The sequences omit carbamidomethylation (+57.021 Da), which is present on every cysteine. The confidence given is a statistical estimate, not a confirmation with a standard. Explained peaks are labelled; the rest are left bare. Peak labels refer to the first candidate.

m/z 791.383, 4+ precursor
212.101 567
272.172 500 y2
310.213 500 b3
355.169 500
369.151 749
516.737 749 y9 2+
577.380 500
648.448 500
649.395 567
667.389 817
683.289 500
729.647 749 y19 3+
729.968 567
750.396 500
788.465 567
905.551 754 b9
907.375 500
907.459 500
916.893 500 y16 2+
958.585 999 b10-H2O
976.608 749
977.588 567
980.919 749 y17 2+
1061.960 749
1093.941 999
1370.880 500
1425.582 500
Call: VPLPVVAQTAPEQQEENNADNRDNGGM(+15.99)PR
Conf.: highly likely, 90%
Mods: oxidation on M27; Elemental formula: C129H208N42O49S; Calculated mass: 3161.4796 Da; Matched intensity: 33%; Bond coverage: 7 of 28; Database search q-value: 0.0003; Source protein: Ribonuclease E (rne, P21513); Protein's organism: Escherichia coli

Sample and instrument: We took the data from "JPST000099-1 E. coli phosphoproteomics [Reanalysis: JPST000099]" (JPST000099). The sample material stems from Escherichia coli. Sample details: extract: phosphopeptide enrichment. enzyme=trypsin. Instrument | TripleTOF 5600.